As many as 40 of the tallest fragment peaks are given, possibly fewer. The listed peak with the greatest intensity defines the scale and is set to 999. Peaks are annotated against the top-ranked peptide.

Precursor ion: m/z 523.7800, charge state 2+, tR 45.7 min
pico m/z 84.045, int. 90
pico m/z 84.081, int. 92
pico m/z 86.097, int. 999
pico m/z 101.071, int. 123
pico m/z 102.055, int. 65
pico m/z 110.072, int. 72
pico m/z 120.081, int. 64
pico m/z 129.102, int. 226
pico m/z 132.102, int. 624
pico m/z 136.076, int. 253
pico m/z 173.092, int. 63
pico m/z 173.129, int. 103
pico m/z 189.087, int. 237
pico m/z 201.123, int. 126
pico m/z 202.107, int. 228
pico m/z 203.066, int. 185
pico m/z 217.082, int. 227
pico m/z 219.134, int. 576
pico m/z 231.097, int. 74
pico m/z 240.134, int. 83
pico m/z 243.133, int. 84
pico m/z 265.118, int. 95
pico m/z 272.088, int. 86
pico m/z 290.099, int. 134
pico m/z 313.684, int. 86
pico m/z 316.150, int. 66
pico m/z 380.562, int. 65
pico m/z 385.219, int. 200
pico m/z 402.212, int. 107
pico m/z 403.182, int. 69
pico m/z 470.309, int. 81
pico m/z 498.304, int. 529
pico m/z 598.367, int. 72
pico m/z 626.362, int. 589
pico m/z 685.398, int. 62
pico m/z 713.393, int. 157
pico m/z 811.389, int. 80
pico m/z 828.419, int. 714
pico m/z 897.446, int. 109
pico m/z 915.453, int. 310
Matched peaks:
immonium E-H2O: 84.045
immonium L/I: 86.097
immonium Q: 101.071
immonium E: 102.055
y1: 132.102
y2-H2O: 201.123
int. SD: 203.066
y2: 219.134
int. SDS-H2O: 272.088
int. SDS: 290.099
b5^2+: 313.684
y3-H2O: 316.150
b3: 385.219
y4-H2O: 403.182
a4: 470.309
b4: 498.304
a5: 598.367
b5: 626.362
a6: 685.398
b6: 713.393
b7-NH3: 811.389
b7: 828.419
b8-H2O: 897.446
b8: 915.453
What it could be:
1. REVIQSDSL: 99%
Mods: none; Calculated mass: 1045.5404 Da; Precursor mass error: +4.8 ppm; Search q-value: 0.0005; Protein match: Protein disulfide-isomerase A6 (PDIA6, Q15084); Neutral mass: 1045.545 Da; Residues whose order the peaks leave open: R1-V3

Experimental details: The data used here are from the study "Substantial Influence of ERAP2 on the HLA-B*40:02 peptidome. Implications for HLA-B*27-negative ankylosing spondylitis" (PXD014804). The sample under study is from Homo sapiens. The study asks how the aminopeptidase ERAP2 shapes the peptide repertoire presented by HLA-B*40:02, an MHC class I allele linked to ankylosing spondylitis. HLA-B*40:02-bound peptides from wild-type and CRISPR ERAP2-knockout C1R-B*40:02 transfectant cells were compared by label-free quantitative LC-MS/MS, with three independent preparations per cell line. Recorded for this sample: strain: HMy2.C1R transfected with HLA-B*40:02; material: B lymphoblastoid cells; extract: HLA class I-bound peptides (W6/32 immunoaffinity, acid elution). These are peptides measured without any protease digest. Mass spectrometer Q Exactive, fragmentation HCD.